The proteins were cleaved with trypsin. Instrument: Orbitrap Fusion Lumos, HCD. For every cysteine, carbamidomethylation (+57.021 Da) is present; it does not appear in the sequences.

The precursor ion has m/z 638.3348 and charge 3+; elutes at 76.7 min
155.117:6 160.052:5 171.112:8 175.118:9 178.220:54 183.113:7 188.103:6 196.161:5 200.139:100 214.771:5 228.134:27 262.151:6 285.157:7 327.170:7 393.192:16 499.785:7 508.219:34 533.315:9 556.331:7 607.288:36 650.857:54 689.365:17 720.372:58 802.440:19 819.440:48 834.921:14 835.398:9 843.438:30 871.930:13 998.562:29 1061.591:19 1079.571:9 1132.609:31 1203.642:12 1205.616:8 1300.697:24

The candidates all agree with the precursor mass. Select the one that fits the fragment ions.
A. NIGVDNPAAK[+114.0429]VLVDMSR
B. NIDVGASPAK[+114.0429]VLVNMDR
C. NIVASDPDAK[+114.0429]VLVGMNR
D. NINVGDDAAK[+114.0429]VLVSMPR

Pick A, NIGVDNPAAK[+114.0429]VLVDMSR.

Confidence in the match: very strong, 99%
Ions assigned:
  171.11 int(IG)
  175.12 y1
  200.14 a2
  228.13 b2
  262.15 y2
  285.16 b3
  393.19 y3
  508.22 y4
  607.29 y5
  650.86 y11²⁺
  720.37 y6
  819.44 y7
  834.92 y15-NH3²⁺
  835.40 b9-NH3
  843.44 y15²⁺
  1061.59 y8
  1132.61 y9
  1203.64 y10
  1300.70 y11